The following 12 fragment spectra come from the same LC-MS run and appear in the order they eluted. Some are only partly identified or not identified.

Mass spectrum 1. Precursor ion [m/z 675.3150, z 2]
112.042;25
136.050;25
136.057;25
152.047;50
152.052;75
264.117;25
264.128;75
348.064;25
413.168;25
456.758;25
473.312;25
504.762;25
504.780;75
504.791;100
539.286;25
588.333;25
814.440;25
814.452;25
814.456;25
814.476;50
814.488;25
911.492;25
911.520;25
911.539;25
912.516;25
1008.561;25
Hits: {"SSS(ph)PPPEDAVKR": "moderate, 80%", "S(ph)SSPPPEDAVKR": "very weak, 5%"}
The peaks do not settle the modification site.
Protein: WW domain-containing protein (CHLRE_01g010450v5, A0A2K3E5D0)
Peak labels for the leading candidate: 504.780 y9^2, 413.168 int PEDA, 473.312 y4, 539.286 y10-98^2, 814.440 y7, 911.492 y8, 1008.561 y9

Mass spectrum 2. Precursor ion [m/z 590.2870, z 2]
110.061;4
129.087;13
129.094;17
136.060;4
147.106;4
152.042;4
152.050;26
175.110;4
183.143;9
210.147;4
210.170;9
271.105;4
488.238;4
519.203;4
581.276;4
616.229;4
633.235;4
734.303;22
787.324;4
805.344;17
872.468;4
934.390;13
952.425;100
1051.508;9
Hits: {"KVFATNY(ph)TR": "weak, 55%", "KVFATNYT(ph)R": "very weak, 5%"}
The peaks do not settle the modification site.
Peak labels for the leading candidate: 934.390 y7-18, 519.203 y3, 581.276 p-18^2, 633.235 y4, 787.324 y6-18

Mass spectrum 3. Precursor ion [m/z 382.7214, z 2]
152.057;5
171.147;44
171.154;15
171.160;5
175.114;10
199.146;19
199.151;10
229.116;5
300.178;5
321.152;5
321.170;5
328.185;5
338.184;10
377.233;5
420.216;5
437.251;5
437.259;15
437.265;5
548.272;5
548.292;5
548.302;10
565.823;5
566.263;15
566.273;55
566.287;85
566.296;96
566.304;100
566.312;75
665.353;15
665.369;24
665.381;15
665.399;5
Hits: {"VVSSSASK": "very weak, 35%"}
Peak labels: 566.273 y6, 171.147 a2, 199.146 b2, 665.353 y7, 548.272 y6-18

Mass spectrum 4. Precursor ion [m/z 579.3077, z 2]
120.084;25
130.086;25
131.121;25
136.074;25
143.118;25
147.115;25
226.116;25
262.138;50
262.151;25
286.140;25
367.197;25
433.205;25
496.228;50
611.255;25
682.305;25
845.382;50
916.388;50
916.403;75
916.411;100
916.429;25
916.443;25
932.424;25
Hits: unknown

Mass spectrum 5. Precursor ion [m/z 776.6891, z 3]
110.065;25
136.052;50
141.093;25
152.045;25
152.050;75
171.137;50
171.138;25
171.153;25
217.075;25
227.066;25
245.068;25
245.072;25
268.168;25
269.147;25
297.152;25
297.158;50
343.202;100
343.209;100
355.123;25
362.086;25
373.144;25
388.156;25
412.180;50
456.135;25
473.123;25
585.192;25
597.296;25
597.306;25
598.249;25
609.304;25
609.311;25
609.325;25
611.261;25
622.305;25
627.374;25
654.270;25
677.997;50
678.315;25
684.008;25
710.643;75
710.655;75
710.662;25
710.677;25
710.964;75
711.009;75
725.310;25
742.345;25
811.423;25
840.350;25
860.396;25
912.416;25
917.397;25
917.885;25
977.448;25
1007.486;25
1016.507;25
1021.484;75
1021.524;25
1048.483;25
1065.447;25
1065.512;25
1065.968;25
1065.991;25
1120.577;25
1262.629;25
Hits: unknown

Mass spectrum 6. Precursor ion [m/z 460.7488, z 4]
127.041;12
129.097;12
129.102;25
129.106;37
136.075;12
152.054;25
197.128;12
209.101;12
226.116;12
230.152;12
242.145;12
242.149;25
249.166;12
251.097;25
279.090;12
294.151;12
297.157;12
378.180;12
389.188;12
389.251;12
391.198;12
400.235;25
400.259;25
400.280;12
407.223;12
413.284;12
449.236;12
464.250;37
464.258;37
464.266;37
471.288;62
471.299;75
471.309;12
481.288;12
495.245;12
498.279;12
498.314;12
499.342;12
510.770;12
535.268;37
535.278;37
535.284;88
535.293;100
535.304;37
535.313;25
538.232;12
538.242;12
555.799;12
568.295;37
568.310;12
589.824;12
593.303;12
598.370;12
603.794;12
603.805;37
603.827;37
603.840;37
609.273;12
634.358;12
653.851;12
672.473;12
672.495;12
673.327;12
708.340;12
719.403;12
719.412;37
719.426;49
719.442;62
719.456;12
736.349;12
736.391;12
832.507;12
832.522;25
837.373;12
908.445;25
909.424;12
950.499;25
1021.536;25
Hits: {"GKLEAVHADVDAVAGLM(ox)K": "strong, 85%"}
Mods: oxidation on M17
Matched intensity: 20%
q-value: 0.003
Protein: ATP synthase delta chain, chloroplastic (ATPD, Q42687)
Stretches of unproven order: G1-V10, G15-L16, M17-K18
Peak labels: 535.293 y5, 471.288 y5-64, 464.250 y4, 568.295 b11^2, 603.805 b12^2, 129.102 y1-18, 230.152 y2-64, 294.151 y2, 510.770 b10^2, 634.358 y6

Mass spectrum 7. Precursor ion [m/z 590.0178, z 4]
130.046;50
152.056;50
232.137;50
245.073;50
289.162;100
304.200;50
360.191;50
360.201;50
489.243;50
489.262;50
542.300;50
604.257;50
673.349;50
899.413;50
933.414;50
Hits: {"WT(ph)KPSVTNISLDEDSDEAGGR": "strong, 90%"}
Mods: phosphorylation on T2
Matched intensity: 38%
Stretches of unproven order: W1-S15, G20-R21
Peak labels: 289.162 y3, 232.137 y2, 360.201 y4, 489.243 y5, 604.257 y6

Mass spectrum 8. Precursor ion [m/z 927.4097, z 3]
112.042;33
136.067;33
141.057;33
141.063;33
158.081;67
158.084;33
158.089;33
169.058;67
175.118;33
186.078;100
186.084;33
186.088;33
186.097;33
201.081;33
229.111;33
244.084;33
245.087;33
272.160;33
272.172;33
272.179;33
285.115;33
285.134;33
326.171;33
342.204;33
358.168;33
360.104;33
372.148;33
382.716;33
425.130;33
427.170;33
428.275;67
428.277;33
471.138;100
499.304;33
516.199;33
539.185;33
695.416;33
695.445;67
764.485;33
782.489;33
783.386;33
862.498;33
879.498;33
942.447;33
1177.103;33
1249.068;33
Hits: no reliable match

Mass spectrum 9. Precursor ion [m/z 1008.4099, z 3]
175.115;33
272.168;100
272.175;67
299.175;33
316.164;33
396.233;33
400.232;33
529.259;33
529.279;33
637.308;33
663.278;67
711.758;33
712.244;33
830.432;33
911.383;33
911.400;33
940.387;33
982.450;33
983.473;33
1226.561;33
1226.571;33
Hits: {"NLASM(ox)PLPDDGDETEPFAS(ph)S(ph)EDEQPR": "weak, 50%"}
Peak labels: 272.175 y2, 299.175 b3, 400.232 y3, 529.279 y4, 711.758 y11^2

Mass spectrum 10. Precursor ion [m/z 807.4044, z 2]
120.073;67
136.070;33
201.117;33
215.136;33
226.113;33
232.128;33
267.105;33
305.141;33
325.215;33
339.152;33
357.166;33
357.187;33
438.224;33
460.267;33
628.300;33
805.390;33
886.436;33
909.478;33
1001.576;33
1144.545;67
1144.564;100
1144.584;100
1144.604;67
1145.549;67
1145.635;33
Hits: no confident match

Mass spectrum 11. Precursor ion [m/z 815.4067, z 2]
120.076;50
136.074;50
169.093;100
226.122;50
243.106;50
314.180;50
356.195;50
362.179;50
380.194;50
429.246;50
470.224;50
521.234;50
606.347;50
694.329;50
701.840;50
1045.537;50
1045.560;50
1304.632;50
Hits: {"DLPDGSGPGDLGGLFGR": "weak, 60%"}
Peak labels: 362.179 y3-17, 606.347 y6, 1045.537 y11, 1304.632 y14

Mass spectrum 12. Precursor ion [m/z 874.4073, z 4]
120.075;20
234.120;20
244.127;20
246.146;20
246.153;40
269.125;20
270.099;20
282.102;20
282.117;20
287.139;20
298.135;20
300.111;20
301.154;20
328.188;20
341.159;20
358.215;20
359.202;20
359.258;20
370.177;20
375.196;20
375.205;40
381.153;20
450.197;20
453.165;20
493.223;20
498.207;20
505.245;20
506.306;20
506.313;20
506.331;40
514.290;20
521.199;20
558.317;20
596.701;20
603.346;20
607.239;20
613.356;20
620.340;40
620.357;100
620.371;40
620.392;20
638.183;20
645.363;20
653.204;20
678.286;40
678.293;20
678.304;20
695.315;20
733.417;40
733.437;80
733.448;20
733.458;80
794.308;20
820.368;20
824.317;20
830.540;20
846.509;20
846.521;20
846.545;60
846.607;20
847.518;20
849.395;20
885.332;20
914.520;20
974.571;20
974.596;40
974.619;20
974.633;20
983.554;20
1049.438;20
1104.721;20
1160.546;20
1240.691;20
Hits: {"ASS(ph)PDAGGAAALDDDFRPSSM(ox)M(ox)EEQLLNFLAR": "weak, 40%", "AS(ph)SPDAGGAAALDDDFRPSSM(ox)M(ox)EEQLLNFLAR": "very weak, 10%"}
The peaks do not settle the modification site.
Peak labels for the leading candidate: 620.357 y5, 733.437 y6, 246.153 y2, 506.306 y4, 846.521 y7, 847.518 y7 isotope, 974.571 y8, 1049.438 b12

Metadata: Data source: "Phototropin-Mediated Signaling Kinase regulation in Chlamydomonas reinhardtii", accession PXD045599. The sample under study is from Chlamydomonas reinhardtii. Proteins were proteolysed with trypsin. Acquisition was done on TripleTOF 5600.